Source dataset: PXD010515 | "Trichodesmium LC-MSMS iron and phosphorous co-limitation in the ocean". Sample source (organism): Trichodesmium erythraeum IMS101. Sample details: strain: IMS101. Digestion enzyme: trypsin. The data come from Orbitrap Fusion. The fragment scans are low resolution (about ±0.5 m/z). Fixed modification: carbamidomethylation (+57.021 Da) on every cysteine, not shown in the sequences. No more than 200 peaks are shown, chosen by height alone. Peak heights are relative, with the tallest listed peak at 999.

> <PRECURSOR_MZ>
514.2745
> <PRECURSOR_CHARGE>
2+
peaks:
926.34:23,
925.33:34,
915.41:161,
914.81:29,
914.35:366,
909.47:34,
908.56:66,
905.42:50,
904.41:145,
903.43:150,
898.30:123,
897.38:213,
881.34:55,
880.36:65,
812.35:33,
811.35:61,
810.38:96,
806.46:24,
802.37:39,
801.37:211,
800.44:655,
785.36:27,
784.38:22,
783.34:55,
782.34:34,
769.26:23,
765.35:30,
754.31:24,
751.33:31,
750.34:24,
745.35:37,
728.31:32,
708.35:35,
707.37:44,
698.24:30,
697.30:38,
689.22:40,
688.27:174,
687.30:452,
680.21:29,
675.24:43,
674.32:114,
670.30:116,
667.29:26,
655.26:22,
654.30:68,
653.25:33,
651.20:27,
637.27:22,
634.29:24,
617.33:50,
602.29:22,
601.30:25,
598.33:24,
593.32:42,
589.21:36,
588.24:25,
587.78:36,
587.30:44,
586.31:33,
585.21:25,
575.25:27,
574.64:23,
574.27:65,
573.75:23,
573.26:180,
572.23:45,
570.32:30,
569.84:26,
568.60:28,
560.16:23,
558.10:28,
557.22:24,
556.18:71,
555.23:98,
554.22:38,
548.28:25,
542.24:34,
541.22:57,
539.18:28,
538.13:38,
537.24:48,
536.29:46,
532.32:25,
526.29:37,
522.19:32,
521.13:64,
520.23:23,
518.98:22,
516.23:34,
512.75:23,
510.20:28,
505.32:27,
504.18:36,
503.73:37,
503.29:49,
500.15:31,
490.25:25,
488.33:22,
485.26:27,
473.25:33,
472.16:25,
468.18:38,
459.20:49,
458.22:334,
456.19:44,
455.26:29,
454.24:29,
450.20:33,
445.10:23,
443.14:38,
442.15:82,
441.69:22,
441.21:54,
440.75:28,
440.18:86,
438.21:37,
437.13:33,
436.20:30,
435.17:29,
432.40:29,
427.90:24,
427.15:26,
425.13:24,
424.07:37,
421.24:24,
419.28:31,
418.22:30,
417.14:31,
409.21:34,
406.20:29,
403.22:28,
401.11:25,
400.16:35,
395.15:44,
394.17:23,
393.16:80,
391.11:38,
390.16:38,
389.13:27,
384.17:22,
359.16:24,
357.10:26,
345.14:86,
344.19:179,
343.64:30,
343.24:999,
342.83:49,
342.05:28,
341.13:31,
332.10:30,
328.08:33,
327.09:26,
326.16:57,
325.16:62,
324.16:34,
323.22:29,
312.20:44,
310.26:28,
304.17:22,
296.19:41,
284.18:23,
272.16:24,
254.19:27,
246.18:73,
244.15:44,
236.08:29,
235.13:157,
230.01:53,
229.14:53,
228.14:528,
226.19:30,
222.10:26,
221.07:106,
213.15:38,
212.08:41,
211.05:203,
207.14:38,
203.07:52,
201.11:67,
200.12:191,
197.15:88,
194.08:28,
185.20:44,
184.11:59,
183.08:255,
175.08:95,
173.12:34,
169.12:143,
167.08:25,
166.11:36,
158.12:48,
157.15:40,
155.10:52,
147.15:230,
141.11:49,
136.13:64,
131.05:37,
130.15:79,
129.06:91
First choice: LNLNDDPVK [secure, 99%]
Calculated monoisotopic mass: 1026.5346 Da
Precursor mass error: -0.1 ppm
Intensity explained: 41%
Bond coverage: 8 of 8
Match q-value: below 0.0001
Protein's organism: Trichodesmium erythraeum
Order not fixed by the main ion series: none
Peak labels: 129.06 y1-H2O+, 147.15 y1+, 200.12 a2+, 211.05 b2-NH3+, 228.14 b2+, 246.18 y2+, 323.22 b3-H2O+, 324.16 b3-NH3+, 343.24 y3+, 455.26 b4+, 458.22 y4+, 459.20 y4+ iso1, 555.23 y5-H2O+, 570.32 b5+, 573.26 y5+, 670.30 y6-NH3+, 687.30 y6+, 688.27 y6+ iso1, 800.44 y7+, 801.37 y7+ iso1, 897.38 y8-NH3+, 898.30 y8-NH3+ iso1, 914.35 y8+